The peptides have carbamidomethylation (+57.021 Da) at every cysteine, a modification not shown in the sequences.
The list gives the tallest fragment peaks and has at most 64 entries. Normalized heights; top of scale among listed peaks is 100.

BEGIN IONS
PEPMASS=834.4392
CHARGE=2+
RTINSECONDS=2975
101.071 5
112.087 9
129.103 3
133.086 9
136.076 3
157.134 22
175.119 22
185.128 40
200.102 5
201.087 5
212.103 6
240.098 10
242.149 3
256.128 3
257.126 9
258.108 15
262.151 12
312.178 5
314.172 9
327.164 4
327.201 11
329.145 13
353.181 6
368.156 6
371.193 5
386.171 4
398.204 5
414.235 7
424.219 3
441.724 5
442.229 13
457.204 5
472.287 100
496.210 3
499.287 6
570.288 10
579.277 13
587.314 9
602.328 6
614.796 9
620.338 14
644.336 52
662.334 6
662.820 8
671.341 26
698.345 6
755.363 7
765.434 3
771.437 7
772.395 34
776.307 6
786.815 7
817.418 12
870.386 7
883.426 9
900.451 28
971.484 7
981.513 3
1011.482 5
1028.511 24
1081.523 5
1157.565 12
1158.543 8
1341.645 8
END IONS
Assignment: [Acetyl]-RKIAEGAQQGDPLSR
Match confidence: probable, 90%
Other candidates: nothing close
Modifications: acetylation on the N-terminus
Formula: C69H118N24O24
Theoretical neutral mass: 1666.8751 Da
Mass error: -6.7 ppm
Share of listed intensity explained: 71%
Taxon: Homo sapiens
Measured neutral mass: 1666.864 Da
Marked peaks: 472.287 = y4, 644.336 = y6, 185.128 = int. IA, 772.395 = y7, 900.451 = y8, 671.341 = y13++, 1028.511 = y10, 175.119 = y1, 157.134 = int. IA-CO, 258.108 = int. AEG, 579.277 = y11++, 329.145 = int. AEGA, 262.151 = y2, 570.288 = y5-NH3, 240.098 = int. AEG-H2O, 587.314 = y5, 314.172 = int. IAE, 883.426 = y8-NH3, 614.796 = y12++, 257.126 = int. QQ, 112.087 = Imm-R-NH3, 755.363 = y7-NH3, 971.484 = y9, 662.334 = y13-H2O++, 371.193 = int. IAEG, 201.087 = int. AE, 200.102 = int. AQ, 441.724 = y8-H2O++, 101.071 = Imm-Q, 1011.482 = y10-NH3

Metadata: Biological source: Homo sapiens. Sample details: material: colorectal tissue, microdissected cells (FFPE); clinical group: adenoma. Precursors were fragmented using HCD.